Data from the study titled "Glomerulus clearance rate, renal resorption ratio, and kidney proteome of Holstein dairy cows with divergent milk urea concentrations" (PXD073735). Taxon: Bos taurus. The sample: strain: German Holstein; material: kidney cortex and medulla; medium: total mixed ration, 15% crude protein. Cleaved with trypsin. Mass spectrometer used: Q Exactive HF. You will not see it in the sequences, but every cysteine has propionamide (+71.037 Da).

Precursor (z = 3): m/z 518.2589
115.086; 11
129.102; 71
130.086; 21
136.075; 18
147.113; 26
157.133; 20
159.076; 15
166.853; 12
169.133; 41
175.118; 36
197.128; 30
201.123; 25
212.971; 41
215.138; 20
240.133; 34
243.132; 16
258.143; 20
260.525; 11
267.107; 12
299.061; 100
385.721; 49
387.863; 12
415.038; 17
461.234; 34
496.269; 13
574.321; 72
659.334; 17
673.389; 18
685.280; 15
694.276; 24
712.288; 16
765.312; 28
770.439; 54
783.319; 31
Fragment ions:
147.113 y1 +K
461.234 y4 +GEQ
574.321 y5 +L
673.389 y6 +V
770.439 y7 +P
385.721 y7++
267.107 b2 +EH
712.288 b7
783.319 b8 +A
129.102 y1-H2O
130.086 y1-NH3
258.143 y2-NH3
694.276 b7-H2O
765.312 b8-H2O
159.076 internal SA
169.133 internal PV-CO
197.128 internal PV
Peptide: EHTEAGSAPVLGEQK, 99%
Formula: C65H105N19O25
Explained intensity: 57%
Bonds covered: 7 of 14
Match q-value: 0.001
Source protein: Sodium/glucose cotransporter 2 (SLC5A2, Q6XUI1)
Protein's organism: Bos taurus
Precursor neutral mass: 1551.755 Da
Specificity: one end was not made by the enzyme